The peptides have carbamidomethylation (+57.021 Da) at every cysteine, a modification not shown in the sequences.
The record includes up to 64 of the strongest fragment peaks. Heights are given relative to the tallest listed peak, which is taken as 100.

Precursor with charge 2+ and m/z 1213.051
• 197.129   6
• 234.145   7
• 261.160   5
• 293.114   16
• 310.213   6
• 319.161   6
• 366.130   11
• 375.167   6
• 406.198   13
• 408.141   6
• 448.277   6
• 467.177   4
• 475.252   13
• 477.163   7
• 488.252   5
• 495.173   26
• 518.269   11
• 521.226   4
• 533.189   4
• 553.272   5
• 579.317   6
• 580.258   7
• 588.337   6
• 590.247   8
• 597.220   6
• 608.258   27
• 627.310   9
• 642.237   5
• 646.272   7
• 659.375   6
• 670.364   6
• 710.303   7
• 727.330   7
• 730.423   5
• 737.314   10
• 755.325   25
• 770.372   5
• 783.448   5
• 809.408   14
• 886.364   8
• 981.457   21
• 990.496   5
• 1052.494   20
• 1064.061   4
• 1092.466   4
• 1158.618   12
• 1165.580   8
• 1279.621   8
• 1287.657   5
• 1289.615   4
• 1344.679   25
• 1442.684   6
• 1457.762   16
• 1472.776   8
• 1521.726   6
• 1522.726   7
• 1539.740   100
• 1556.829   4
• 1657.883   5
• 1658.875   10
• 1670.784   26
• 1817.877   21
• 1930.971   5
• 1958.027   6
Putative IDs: {"SDYELFMPYNLAGDTEMTLSK": "99%"}
PTMs: none
Monoisotopic mass: 2424.0865 Da
Bonds covered: 14 of 20
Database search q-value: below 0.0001
Source protein: Glycosyltransferase family 2 protein (GPY51_10495, A0A6L9JIP7)
Residues: 173-193
Order taken from the database: S1-Y3, G13-D14, T15-E16, T18-L19, S20-K21
Fragment ions: 234.145: y2 | 261.160: internal LF | 293.114: internal YE | 366.130: b3 | 375.167: internal PYN | 406.198: internal YEL | 408.141: internal DYE | 448.277: y4 | 467.177: a4 | 477.163: b4-18 | 488.252: internal PYNL | 495.173: b4 | 521.226: internal DYEL | 553.272: internal YELF | 579.317: y5 | 580.258: a5 | 590.247: b5-18 | 608.258: b5 | 727.330: a6 | 737.314: b6-18 | 755.325: b6 | 770.372: y14^2 | 809.408: y7 | 886.364: b7 | 981.457: y9 | 1052.494: y10 | 1165.580: y11 | 1279.621: y12 | 1442.684: y13 | 1521.726: y14-18 | 1522.726: y14-18+i | 1539.740: y14 | 1670.784: y15
Probably co-isolated: LSVPVICTVIGEGGSGGALAIGVGDK/2 at m/z 1213.65, with 319.161: y3 | 475.252: y5 | 588.337: y6 | 659.375: y7 | 1158.618: y14 | 1287.657: y15 | 1344.679: y16 | 1457.762: y17 | 1556.829: y18 | 1657.883: y19 | 1930.971: y21

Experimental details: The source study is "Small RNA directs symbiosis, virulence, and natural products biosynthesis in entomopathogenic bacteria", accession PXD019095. The sample was obtained from Photorhabdus laumondii. Proteolysis was carried out with trypsin. The experiment used Q Exactive as its mass spectrometer.